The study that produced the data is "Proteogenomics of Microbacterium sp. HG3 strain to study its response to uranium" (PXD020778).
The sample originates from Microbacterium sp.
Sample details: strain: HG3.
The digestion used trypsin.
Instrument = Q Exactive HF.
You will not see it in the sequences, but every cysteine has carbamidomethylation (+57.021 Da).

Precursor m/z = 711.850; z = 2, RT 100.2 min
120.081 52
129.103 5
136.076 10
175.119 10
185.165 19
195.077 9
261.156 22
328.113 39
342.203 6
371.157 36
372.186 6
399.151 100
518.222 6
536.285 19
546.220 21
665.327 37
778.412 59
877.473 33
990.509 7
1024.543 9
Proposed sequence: [Gln->pyro-Glu]-QTDAFVLEFQGGK
Posterior probability: 0.99
Modified residues: cyclisation to pyroglutamate on the N-terminus
Chemical formula: C65H95N15O21
Matched intensity: 91%
Cleavages seen: 7 of 12
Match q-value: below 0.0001
Measured neutral mass: 1421.685 Da
Ions assigned:
399.151 → b4
778.412 → y7
120.081 → imm(F)
328.113 → b3
665.327 → y6
371.157 → a4
877.473 → y8
261.156 → y3
546.220 → b5
536.285 → y5
1024.543 → y9
195.077 → b2-H2O
372.186 → y4-NH3
518.222 → a5
342.203 → int. VLE
129.103 → y1-H2O